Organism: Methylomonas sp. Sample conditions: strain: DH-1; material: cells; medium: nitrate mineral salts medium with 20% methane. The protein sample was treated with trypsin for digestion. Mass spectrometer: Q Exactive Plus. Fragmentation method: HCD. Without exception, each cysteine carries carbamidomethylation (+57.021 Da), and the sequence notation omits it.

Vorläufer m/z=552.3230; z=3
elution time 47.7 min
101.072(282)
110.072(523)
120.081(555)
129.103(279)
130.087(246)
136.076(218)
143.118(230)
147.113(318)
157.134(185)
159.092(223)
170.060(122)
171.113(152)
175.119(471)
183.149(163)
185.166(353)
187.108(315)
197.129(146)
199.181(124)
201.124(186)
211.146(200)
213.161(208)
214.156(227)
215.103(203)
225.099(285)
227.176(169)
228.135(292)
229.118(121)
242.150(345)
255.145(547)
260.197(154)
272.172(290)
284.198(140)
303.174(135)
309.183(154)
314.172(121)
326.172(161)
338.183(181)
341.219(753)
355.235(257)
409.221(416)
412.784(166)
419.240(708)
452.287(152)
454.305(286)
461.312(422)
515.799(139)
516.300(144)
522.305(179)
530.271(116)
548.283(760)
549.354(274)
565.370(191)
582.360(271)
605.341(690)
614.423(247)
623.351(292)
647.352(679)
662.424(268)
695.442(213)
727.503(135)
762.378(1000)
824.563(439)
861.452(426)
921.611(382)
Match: IVQIIGAVVDVEFPR - 99%
Modifications: none
Chemical formula: C77H127N19O21
Calculated mass: 1653.9454 Da
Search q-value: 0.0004
Residues whose order the peaks leave open: I1-V2, I5-A7
Interpreted peaks:
101.072,imm. Q
120.081,imm. F
175.119,y1
185.166,a2
213.161,b2
228.135,internal GAV
242.150,internal IGA
255.145,y2-NH3
272.172,y2
284.198,internal IIG
314.172,internal VVD
341.219,b3
355.235,internal QII
419.240,y3
454.305,b4
530.271,y4-H2O
548.283,y4
647.352,y5
695.442,b7
762.378,y6
861.452,y7